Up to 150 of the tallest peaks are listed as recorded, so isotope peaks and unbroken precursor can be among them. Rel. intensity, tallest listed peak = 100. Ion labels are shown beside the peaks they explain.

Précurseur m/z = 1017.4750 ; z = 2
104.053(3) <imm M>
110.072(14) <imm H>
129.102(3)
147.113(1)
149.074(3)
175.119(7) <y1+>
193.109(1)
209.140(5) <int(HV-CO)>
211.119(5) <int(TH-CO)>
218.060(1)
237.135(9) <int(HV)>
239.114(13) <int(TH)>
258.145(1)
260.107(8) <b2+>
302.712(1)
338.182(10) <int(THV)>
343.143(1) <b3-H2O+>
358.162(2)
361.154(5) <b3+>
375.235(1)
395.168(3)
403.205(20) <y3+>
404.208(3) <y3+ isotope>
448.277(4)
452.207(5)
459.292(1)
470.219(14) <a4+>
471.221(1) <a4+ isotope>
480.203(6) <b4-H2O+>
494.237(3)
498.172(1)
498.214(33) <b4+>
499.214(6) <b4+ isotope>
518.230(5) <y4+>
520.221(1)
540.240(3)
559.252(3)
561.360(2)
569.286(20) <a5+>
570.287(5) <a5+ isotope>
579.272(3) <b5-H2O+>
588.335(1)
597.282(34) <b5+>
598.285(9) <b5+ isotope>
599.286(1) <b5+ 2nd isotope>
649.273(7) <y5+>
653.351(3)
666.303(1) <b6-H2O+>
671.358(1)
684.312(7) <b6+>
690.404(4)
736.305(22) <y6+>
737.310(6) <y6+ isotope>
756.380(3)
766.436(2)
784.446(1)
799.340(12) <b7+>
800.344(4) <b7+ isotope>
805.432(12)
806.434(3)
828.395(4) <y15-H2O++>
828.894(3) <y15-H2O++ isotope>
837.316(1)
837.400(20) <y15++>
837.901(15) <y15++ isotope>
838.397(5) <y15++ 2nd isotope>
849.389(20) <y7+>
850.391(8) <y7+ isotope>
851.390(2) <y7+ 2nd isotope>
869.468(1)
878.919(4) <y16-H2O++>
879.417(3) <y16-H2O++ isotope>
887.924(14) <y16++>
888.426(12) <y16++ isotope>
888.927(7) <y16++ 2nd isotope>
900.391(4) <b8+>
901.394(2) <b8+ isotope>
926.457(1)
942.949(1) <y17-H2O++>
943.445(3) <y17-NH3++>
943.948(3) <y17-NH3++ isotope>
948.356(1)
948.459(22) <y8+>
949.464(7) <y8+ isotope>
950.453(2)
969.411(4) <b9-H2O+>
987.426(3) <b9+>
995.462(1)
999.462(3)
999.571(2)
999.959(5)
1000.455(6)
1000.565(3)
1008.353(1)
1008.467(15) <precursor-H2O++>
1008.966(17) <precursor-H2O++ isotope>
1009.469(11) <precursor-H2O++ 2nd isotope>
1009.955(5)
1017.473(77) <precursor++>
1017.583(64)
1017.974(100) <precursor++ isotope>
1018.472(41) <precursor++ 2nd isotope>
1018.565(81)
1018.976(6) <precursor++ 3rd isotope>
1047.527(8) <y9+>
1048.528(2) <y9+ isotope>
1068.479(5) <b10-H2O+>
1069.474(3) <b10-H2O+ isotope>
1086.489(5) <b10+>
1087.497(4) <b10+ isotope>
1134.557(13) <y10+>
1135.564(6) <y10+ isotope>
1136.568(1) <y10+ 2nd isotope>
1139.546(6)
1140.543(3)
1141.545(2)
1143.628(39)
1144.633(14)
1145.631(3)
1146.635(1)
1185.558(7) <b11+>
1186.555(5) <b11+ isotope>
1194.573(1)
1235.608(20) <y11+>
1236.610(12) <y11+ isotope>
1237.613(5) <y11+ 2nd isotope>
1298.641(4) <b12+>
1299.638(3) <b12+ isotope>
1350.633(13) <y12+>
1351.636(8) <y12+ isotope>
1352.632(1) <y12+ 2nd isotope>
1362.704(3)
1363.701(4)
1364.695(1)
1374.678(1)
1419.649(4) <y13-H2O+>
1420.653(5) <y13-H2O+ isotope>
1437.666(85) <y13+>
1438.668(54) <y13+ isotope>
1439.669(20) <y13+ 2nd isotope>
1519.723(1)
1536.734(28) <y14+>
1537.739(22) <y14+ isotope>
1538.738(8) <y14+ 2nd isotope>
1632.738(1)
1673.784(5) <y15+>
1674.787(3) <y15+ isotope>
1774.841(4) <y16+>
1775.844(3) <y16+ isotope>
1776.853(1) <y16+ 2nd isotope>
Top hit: MQTHVSDTSVVLSMDNNR
P(correct): 99%
PTMs: none
Monoisotopic mass: 2032.9306 Da
Error: +2.4 ppm
Matched intensity: 77%
Precursor neutral mass: 2032.935 Da
Order not fixed by the main ion series: M1-Q2

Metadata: The specimen is from Homo sapiens. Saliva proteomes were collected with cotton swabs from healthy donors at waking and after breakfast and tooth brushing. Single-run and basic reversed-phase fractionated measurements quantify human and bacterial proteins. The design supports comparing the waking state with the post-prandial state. The method of fragmentation was HCD.